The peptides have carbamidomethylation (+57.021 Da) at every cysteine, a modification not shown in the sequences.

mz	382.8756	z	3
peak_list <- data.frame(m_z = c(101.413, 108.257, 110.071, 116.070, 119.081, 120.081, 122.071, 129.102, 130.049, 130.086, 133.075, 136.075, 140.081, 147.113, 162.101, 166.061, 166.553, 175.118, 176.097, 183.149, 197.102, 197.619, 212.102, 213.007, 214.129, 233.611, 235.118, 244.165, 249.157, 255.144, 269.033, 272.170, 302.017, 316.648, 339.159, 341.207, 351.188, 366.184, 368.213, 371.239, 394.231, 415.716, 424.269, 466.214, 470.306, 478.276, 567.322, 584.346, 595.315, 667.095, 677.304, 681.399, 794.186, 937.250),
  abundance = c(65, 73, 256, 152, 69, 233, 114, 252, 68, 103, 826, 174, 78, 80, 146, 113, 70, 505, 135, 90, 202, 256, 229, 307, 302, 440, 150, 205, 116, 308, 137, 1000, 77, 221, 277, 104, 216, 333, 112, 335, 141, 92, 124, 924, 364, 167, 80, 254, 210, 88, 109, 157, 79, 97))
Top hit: GRHDPNVVPR - 0.99
Modified residues: none
Elemental formula: C48H79N19O14
Theoretical neutral mass: 1145.6054 Da
Mass error: -0.4 ppm
Explained intensity: 52%
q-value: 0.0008
From protein: Chorismate synthase (DASC09_001790, A0AAV5QDU5)
Protein positions: 336-345
Stretches of unproven order: G1-R2
Peak identities: 272.170 [y2]; 466.214 [b4]; 175.118 [y1]; 233.611 [b4++]; 470.306 [y4]; 371.239 [y3]; 255.144 [y2-NH3]; 214.129 [b2]; 339.159 [b6++]; 110.071 [H immonium]; 584.346 [y5]; 212.102 [PN internal]; 351.188 [b3]; 197.102 [b2-NH3]; 681.399 [y6]; 176.097 [b3++]; 677.304 [b6]; 341.207 [y6++]; 567.322 [y5-NH3]

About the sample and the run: Sampled organism(s): Saccharomycopsis capsularis. Experimental condition: strain: NRRL Y-17639; genotype: wild type; material: cells; medium: YPD agar; time: vegetative growth, 3 days. Digestion enzyme: trypsin. Recorded with HCD fragmentation (instrument: Q Exactive).